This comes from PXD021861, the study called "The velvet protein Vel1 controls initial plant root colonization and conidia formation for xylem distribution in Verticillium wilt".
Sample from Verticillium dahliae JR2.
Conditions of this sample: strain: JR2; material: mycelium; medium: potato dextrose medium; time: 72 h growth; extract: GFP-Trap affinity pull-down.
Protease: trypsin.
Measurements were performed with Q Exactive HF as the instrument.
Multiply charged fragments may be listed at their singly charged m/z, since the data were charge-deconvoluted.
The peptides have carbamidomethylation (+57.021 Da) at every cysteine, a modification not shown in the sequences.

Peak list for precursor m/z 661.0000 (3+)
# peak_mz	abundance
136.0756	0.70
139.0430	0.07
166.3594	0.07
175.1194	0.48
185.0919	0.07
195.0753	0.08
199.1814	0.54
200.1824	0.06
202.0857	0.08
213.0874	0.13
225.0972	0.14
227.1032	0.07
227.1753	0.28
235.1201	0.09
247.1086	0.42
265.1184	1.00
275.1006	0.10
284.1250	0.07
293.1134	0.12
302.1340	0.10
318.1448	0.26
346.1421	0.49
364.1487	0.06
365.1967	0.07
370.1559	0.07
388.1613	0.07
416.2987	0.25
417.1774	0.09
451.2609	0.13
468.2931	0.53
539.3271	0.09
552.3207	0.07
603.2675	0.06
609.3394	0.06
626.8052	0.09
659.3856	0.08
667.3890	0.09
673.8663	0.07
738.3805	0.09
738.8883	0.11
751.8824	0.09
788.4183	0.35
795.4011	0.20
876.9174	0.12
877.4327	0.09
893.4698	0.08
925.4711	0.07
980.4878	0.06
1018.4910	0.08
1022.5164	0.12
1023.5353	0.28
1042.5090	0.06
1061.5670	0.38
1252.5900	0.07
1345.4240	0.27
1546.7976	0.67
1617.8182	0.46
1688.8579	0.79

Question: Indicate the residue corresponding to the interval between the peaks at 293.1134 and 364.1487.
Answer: They sit 71.0353 apart, and that matches alanine (A) (residue mass 71.0371).

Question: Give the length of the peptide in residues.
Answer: 18 amino acid residues.

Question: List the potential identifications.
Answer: EYAAAEERPAPEQAPPVR (0.99)

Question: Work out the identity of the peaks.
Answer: {"Imm-Y": 136.0756, "y1": 175.1194, "int(PE)": 227.1032, "a2": 265.1184, "b2-H2O": 275.1006, "b2": 293.1134, "b3-H2O": 346.1421, "b3": 364.1487, "b4-H2O": 417.1774, "y4-NH3": 451.2609, "y4": 468.2931, "y5": 539.3271, "y11^2+": 609.3394, "y6": 667.3890, "y12^2+": 673.8663, "y13^2+": 738.3805, "y13^2+ isotope": 738.8883, "y8": 893.4698, "y10": 1061.5670, "y14": 1546.7976, "y15": 1617.8182, "y16": 1688.8579}

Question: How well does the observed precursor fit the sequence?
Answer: From the calculated m/z, 660.9973, an error of +4.1 ppm follows.

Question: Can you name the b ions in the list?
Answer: b2 and b3.

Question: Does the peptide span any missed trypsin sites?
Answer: None were missed.

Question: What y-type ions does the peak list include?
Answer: y1, y4, y5, y6, y8, y10, y11, y12, y13, y14, y15 and y16.